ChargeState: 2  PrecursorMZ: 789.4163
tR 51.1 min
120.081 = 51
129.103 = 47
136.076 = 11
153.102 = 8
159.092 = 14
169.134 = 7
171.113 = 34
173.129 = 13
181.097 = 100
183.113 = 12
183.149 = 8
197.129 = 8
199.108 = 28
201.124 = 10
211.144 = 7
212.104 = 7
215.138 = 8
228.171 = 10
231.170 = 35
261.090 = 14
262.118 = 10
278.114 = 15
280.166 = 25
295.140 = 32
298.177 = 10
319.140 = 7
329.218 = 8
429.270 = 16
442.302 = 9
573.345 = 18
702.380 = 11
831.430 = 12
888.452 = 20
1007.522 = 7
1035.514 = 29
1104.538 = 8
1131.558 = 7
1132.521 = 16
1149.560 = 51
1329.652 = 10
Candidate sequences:
* KVTLMEEGFNPTVI | confident
Mods: none; Formula: C71H116N16O22S; Backbone bonds with an ion: 10 of 13; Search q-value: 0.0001; Protein: Long-chain fatty acid transport protein 2 (Slc27a2, O35488); Protein positions: 575-588; Precursor neutral mass: 1576.818 Da; Cleavage: one end was not made by the enzyme
Interpreted peaks:
mz,ion
231.170,y2
429.270,y4
228.171,b2
329.218,b3
442.302,b4
573.345,b5
702.380,b6
831.430,b7
888.452,b8
1035.514,b9
1149.560,b10
211.144,b2-NH3
1131.558,b10-H2O
1329.652,b12-H2O
1007.522,a9
171.113,PT-CO internal
173.129,VT-CO internal
181.097,PT-H2O internal
183.113,VT-H2O internal
197.129,TL-H2O internal
199.108,PT internal
201.124,VT internal
212.104,NP internal
215.138,TL internal
261.090,ME internal
262.118,FN internal
280.166,PTV-H2O internal
298.177,PTV internal
319.140,GFN internal
120.081,F immonium

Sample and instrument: Sampled organism(s): Mus musculus. Conditions of this sample: material: kidney mitochondrial membranes; genotype: Ndufs4 knockout (-/-); health: Leigh syndrome model; time: age 4-5 weeks. The protein sample was treated with trypsin for digestion. Mass spectrometer Q Exactive HF, fragmentation HCD.